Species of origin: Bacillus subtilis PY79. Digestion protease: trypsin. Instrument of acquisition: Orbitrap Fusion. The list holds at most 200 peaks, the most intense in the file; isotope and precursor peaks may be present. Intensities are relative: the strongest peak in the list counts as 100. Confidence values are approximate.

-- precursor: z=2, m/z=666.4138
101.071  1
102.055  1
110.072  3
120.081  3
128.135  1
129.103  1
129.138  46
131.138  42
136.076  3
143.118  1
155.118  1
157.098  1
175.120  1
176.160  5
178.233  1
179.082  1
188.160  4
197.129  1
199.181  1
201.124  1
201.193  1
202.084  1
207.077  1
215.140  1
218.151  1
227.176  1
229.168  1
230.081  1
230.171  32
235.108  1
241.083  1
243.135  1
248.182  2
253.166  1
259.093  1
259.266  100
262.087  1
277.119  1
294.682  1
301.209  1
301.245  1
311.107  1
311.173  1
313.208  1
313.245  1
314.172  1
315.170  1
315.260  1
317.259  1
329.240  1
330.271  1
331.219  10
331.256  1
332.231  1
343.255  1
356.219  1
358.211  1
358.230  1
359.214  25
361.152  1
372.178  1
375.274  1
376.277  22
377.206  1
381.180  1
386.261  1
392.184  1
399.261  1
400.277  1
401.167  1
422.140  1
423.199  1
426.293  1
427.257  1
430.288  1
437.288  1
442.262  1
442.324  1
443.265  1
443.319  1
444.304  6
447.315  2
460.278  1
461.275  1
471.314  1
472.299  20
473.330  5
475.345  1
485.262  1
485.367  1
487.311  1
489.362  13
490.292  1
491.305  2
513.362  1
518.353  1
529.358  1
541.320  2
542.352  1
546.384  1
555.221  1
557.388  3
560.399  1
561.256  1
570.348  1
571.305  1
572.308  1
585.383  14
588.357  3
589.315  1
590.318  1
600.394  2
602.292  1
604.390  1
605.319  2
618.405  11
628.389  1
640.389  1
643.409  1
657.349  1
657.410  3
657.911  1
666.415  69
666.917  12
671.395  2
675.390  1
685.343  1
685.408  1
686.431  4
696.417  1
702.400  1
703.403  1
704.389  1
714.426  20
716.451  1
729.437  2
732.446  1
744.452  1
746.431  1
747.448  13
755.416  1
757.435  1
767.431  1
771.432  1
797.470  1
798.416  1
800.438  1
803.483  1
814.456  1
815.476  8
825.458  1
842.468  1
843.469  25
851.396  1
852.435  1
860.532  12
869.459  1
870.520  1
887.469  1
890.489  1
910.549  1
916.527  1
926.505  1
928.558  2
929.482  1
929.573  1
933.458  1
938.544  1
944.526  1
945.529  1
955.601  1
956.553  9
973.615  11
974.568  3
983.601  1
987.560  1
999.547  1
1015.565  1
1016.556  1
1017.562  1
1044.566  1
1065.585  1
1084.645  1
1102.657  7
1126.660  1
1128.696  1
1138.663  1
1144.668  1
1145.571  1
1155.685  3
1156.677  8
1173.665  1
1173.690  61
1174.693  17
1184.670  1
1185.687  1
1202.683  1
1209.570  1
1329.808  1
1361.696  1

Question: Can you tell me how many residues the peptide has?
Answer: 7 residues.

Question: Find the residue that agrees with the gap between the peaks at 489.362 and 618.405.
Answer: The spacing of 129.043 matches glutamate (E), whose residue mass is 129.043.

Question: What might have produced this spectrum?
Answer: [TMT6plex]-ELLEELK[TMT6plex]
Posterior probability: 0.90

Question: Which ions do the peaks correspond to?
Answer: immonium E 102.055, tag reporter 128.135, tag reporter 129.138, tag reporter 131.138, internal-LL-CO 199.181, internal-LE-CO 215.140, internal-LL 227.176, whole tag 230.171, internal-EE-H2O 241.083, internal-LE 243.135, internal-EE 259.093, a1 331.219, internal-LLE 356.219, b1 359.214, internal-LEE 372.178, y1 376.277, a2 444.304, b2 472.299, internal-LLEE 485.262, y6++ 487.311, y2 489.362, a3 557.388, b3 585.383, y3-H2O 600.394, y3 618.405, precursor-H2O++ 657.410, precursor-H2O++ isotope 657.911, precursor++ 666.415, precursor++ isotope 666.917, a4 686.431, b4-H2O 696.417, b4 714.426, y4-H2O 729.437, y4 747.448, a5 815.476, b5-H2O 825.458, b5 843.469, y5 860.532, a6 928.558, b6-H2O 938.544, y6-H2O 955.601, b6 956.553, y6 973.615

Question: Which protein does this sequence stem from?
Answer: Nucleotide-binding protein YvcJ (yvcJ, O06973), residues 132 to 138.

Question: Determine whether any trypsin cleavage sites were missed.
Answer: No.

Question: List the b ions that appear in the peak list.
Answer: b1, b2, b3, b4, b5 and b6.